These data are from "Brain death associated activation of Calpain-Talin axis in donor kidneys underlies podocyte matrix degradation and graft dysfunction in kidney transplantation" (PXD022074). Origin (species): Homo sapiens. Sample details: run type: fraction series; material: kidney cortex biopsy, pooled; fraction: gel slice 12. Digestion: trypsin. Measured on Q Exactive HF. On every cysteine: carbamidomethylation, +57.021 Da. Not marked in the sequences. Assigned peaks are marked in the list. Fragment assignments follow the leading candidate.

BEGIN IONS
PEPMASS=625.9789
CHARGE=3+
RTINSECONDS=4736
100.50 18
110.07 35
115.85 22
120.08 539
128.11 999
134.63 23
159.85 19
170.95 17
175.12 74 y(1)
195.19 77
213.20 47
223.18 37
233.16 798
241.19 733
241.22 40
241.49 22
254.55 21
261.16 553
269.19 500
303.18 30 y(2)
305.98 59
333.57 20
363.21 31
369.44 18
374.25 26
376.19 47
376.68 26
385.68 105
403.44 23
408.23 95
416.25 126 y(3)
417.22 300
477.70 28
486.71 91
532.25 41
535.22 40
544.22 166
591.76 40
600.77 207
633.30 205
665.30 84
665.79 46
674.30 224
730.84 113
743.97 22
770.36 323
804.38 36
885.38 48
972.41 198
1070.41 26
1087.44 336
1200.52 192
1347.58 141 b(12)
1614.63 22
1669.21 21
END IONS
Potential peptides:
- NEVQSLNQEM(ox)ASLLQR [fairly high, 90%]
Share of listed intensity explained: 5%
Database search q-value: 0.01
Species: Homo sapiens
Order taken from the database: N1-S12